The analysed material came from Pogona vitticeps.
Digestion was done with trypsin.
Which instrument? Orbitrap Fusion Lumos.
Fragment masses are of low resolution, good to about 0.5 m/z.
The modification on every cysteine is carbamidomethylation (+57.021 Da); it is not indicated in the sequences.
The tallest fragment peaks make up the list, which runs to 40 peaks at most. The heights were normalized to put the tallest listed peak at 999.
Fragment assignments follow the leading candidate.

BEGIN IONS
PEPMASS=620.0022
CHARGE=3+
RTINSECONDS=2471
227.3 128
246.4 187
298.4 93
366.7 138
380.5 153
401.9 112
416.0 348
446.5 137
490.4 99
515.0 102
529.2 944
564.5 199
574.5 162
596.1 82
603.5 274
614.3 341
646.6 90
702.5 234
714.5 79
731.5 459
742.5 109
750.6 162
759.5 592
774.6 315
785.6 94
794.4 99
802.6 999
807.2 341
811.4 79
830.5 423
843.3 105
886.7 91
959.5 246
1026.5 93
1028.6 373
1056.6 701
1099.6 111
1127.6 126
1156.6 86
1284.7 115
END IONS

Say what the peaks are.
ion	m/z
y(2)	246.4
y(4)	446.5
y(5)	574.5
y(7)	702.5
y(8)	759.5
y(8)(2+)	380.5
y(9)	830.5
y(9)(2+)	416.0
y(10)	959.5
y(11)	1056.6
y(11)(2+)	529.2
y(12)	1127.6
y(12)(2+)	564.5
b(4)	490.4
b(5)	603.5
b(6)	731.5
b(6)(2+)	366.7
b(7)	802.6
b(7)(2+)	401.9
b(9)	1028.6
b(9)(2+)	515.0
b(10)	1099.6
b(11)	1156.6
b(13)	1284.7
b(16)(2+)	807.2
b(6)-NH3	714.5
b(7)-NH3	785.6
a(7)	774.6
b(15)(2+) or y(8)-NH3	742.5
p-H2O(3+)	614.3

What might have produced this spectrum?
SRVFLQAPEAGGAKAEAR 99%